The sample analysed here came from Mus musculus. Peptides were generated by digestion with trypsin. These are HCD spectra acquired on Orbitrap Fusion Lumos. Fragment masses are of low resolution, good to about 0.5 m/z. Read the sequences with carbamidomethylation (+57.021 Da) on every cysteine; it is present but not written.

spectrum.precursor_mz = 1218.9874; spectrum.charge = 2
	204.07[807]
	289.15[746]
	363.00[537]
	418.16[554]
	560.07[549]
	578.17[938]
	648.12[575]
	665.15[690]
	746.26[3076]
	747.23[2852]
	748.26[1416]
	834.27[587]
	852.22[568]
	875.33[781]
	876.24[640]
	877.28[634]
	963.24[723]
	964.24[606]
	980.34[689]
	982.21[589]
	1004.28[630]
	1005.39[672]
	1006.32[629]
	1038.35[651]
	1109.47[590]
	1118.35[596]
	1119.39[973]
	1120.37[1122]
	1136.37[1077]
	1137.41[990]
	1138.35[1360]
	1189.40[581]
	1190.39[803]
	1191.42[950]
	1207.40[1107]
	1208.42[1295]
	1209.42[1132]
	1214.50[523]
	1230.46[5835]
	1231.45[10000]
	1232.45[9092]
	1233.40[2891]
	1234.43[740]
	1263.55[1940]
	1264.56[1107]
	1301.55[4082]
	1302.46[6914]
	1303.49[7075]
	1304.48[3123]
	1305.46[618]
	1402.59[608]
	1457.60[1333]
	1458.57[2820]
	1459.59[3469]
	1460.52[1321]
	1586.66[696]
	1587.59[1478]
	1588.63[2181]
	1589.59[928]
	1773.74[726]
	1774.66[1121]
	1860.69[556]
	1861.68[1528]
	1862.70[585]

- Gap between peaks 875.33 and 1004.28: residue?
  Gap: 128.95 | Match: glutamate (E) | Residue mass: 129.04

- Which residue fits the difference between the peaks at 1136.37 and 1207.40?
  The step is 71.03; alanine (A) has residue mass 71.04 and matches it.

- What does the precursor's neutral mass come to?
  It is 2435.960 Da, since (m/z − 1.00728) × 2 gives that value.

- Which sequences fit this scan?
  CSDSQSWEGVAPEEEPCAENR, probability 99%

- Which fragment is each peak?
  289.15 y2; 418.16 y3; 746.26 y6; 875.33 y7; 1004.28 y8; 1230.46 y10; 1301.55 y11; 1457.60 y13; 1586.66 y14; 363.00 b3; 578.17 b5; 665.15 b6; 980.34 b8; 1136.37 b10; 1207.40 b11; 560.07 b5-H2O; 648.12 b6-NH3; 834.27 b7-NH3; 963.24 b8-NH3; 1118.35 b10-H2O; 1119.39 b10-NH3; 1189.40 b11-H2O; 1190.39 b11-NH3

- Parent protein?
  TP53-binding protein 1 (Tp53bp1, P70399), residues 773 to 793; it is shared, with other genes numbering 1.